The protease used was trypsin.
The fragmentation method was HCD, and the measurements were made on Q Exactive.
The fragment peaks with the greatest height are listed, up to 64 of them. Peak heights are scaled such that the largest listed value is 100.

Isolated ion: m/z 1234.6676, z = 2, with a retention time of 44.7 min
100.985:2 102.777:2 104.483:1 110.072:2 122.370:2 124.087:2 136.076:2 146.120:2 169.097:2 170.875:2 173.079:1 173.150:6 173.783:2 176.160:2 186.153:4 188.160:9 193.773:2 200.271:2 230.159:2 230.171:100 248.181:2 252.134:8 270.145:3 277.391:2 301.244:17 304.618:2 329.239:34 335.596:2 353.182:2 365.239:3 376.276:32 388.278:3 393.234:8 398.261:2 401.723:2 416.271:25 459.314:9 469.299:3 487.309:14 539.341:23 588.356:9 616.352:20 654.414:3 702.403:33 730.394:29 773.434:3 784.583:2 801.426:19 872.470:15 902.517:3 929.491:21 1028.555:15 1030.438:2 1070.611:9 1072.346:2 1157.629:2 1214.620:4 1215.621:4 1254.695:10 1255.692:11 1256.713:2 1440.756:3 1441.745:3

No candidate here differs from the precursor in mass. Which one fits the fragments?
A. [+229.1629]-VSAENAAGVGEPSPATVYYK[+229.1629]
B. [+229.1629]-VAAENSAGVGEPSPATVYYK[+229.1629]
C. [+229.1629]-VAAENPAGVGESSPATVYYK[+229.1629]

Pick A, [+229.1629]-VSAENAAGVGEPSPATVYYK[+229.1629].

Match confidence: strong
Peak identities:
376.276 y1
539.341 y2
702.403 y3
902.517 y5
1070.611 y7
1254.695 y9
1440.756 y11
329.239 b1
416.271 b2
487.309 b3
616.352 b4
730.394 b5
801.426 b6
872.470 b7
929.491 b8
1028.555 b9
1214.620 b11
398.261 b2-H2O
469.299 b3-H2O
301.244 a1
388.278 a2
459.314 a3
588.356 a4
773.434 a6
169.097 int PA
252.134 int PAT-H2O
270.145 int PAT
353.182 int PSPA
136.076 Y immonium
230.171 cleaved tag
1215.621 b11 13C
1255.692 y9 13C